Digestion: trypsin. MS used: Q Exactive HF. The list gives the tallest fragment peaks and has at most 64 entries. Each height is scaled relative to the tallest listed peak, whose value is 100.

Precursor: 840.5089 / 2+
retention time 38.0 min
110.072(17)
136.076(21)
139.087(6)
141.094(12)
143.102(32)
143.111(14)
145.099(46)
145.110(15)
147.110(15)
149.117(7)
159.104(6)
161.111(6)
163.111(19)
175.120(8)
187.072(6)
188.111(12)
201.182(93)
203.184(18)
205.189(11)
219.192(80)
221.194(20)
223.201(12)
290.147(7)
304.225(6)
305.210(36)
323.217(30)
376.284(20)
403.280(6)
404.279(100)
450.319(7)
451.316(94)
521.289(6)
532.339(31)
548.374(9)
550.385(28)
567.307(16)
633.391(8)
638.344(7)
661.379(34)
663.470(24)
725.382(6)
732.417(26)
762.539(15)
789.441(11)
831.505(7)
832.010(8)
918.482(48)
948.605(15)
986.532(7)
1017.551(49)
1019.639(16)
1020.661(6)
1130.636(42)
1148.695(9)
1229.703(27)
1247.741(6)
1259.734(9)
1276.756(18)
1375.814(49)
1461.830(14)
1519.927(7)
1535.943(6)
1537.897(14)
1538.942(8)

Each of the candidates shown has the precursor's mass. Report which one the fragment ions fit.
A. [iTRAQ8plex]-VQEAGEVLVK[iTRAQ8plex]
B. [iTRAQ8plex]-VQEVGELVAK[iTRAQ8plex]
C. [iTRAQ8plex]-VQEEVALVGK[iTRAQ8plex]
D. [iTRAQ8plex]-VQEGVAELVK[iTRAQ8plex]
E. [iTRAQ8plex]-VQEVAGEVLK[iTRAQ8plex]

Candidate A. Matched b and y ions by option: 15 for A, 8 for B, 8 for C, 12 for D and 10 for E.

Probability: 99%
Ions assigned: int. GE = 187.072 | whole tag = 305.210 | a1 = 376.284 | b1 = 404.279 | y1 = 451.316 | b2 = 532.339 | y2 = 550.385 | a3 = 633.391 | b3 = 661.379 | y3 = 663.470 | b4 = 732.417 | y4 = 762.539 | b5 = 789.441 | parent-H2O++ = 831.505 | parent-H2O++ 13C = 832.010 | b6 = 918.482 | y6 = 948.605 | b7 = 1017.551 | y7 = 1019.639 | b8 = 1130.636 | b9 = 1229.703